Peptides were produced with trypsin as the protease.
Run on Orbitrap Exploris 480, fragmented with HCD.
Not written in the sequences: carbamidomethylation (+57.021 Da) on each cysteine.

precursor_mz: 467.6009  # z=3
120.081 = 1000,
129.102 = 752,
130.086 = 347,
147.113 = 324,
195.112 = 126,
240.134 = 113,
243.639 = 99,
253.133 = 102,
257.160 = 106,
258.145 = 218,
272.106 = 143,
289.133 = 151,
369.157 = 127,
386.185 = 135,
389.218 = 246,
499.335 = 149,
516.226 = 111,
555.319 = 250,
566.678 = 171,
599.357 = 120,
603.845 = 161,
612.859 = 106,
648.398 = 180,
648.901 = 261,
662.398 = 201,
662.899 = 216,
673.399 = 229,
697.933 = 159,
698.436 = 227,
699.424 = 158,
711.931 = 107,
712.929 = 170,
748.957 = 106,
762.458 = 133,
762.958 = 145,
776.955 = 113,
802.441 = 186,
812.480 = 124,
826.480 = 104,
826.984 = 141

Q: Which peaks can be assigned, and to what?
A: 147.113: y1, 499.335: y4, 673.399: y6, 802.441: y7, 555.319: y10^2+, 603.845: y11^2+, 195.112: b2, 389.218: b4, 599.357: b6, 129.102: y1-18, 130.086: y1-17

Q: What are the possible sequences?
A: PPPPPLESSPRVK (0.99)

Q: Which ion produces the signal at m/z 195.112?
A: Ion b2 is the peak at m/z 195.112: the first 2 residues (PP), charge 1+.